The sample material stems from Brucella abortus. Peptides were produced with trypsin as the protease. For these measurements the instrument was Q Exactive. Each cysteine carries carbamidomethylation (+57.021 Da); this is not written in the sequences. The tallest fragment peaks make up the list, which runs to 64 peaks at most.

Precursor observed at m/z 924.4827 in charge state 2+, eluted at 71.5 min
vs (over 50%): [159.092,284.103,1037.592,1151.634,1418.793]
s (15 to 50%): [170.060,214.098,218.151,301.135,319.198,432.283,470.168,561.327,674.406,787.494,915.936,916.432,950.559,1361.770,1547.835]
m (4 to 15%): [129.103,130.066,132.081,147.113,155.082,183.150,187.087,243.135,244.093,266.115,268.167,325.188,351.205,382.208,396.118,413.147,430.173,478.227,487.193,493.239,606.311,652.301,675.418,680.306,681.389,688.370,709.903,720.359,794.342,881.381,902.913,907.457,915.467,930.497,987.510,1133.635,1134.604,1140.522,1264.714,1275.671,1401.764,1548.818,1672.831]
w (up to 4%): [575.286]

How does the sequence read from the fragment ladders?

From precursor m/z 924.4827 and charge 2+, the neutral mass comes to 1846.951 Da.

y ladder (C-terminus first), start = water + proton (19.018):
y1 147.113: +128.095 = K
y2 218.151: +71.038 = A
y3 319.198: +101.047 = T
y4 432.283: +113.085 = L/I
y5 561.327: +129.044 = E
y6 674.406: +113.079 = L/I
y7 787.494: +113.088 = L/I
y8 950.559: +163.065 = Y
y9 1037.592: +87.033 = S
y10 1151.634: +114.042 = N
y11 1264.714: +113.080 = L/I
y12 1361.770: +97.056 = P
y13 1418.793: +57.023 = G
y14 1547.835: +129.042 = E
From the last y ion up to MH+: 300.12 = a gap consistent with H + Y, or N + W

b series, N-terminal end first, starting from the mass of a proton (1.007):
b 430.173: +429.166 = residues left unassigned
b 487.193: +57.020 = G

Putting the steps together: [300.12 Da]EGPLNSYLLELTAK. This is not a full sequence. Any L could be I.

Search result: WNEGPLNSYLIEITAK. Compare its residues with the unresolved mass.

300.12 Da is WN, whose residues add up to 300.122.
Calculated mass 1846.947 Da; observed 1846.951 Da.

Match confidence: 0.99
Interpreted peaks: {"147.113": "y1 +K", "218.151": "y2 +A", "319.198": "y3 +T", "432.283": "y4 +I", "561.327": "y5 +E", "674.406": "y6 +I", "787.494": "y7 +L", "950.559": "y8 +Y", "1037.592": "y9 +S", "1151.634": "y10 +N", "1264.714": "y11 +L", "1361.770": "y12 +P", "681.389": "y12 2+", "1418.793": "y13 +G", "709.903": "y13 2+", "1547.835": "y14 +E", "430.173": "b3 +WNE", "487.193": "b4 +G", "129.103": "y1-H2O", "1134.604": "y10-NH3", "1401.764": "y13-NH3", "284.103": "b2-NH3", "413.147": "b3-NH3", "470.168": "b4-NH3", "680.306": "b6-NH3", "794.342": "b7-NH3", "881.381": "b8-NH3", "155.082": "int GP", "243.135": "int IE", "244.093": "int NE", "268.167": "int GPL", "325.188": "int PLN", "382.208": "int GPLN", "478.227": "int LNSY", "575.286": "int PLNSY", "688.370": "int PLNSYL", "159.092": "imm(W)"}